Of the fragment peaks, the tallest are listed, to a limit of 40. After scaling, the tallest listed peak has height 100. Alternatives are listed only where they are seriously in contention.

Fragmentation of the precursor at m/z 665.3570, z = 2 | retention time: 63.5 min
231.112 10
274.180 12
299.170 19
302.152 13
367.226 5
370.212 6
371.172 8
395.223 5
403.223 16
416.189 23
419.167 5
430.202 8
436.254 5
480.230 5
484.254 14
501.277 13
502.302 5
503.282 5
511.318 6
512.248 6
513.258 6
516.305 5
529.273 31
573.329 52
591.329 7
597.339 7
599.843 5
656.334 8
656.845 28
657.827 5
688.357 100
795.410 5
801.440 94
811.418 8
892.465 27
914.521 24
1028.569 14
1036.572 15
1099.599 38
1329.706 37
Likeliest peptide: MVANLLDGIEVR - 99%
PTMs: none
Formula: C57H100N16O18S
Monoisotopic mass: 1328.7122 Da
Intensity explained: 78%
Precursor neutral mass: 1328.699 Da
Matched peaks: 231.112: b2; 274.180: y2; 299.170: int(ANL); 302.152: b3; 403.223: y3; 416.189: b4; 501.277: a5; 512.248: b5-17; 516.305: y4; 529.273: b5; 573.329: y5; 591.329: y11-17^2; 599.843: y11^2; 656.845: p-17^2; 688.357: y6; 801.440: y7; 914.521: y8; 1028.569: y9; 1099.599: y10; 1329.706: p

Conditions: Digest: trypsin.